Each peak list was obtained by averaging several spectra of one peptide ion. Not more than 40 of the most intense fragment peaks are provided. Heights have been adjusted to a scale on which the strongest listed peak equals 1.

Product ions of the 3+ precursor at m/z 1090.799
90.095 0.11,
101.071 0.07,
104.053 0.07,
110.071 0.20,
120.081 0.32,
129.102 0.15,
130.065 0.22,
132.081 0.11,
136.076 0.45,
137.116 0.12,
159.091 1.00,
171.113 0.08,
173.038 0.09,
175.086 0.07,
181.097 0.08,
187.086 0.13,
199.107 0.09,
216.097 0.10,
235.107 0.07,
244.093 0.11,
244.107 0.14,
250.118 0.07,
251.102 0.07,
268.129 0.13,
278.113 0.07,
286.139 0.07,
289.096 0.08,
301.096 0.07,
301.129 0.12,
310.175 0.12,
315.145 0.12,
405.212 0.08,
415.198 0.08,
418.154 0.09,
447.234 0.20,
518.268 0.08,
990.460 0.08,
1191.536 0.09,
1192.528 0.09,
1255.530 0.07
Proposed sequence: AGWCADYN(+0.98)EPTSFLNTMLSNSSM(+15.99)NTAHYK, probability 30%; alternatively AGWCADYNEPTSFLN(+0.98)TMLSNSSM(+15.99)NTAHYK, probability 25%
Ion assignments, assuming the first:
159.091 immonium W
136.076 immonium Y
120.081 immonium F
447.234 y3
110.071 immonium H
129.102 y1-H2O
244.107 int GW
268.129 int PTS-H2O
301.129 int HY
310.175 y2
315.145 b3
216.097 int NT
1192.528 y11-CH4SO isotope
199.107 int PT
1191.536 y11-CH4SO
418.154 b4
181.097 int PT-H2O
171.113 int PT-CO
990.460 y9-CH4SO
518.268 y4
104.053 immonium M
1255.530 y11
101.071 a2
286.139 int PTS
235.107 int SF

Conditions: The sample analysed here came from Escherichia coli. Fragment ions were generated by HCD.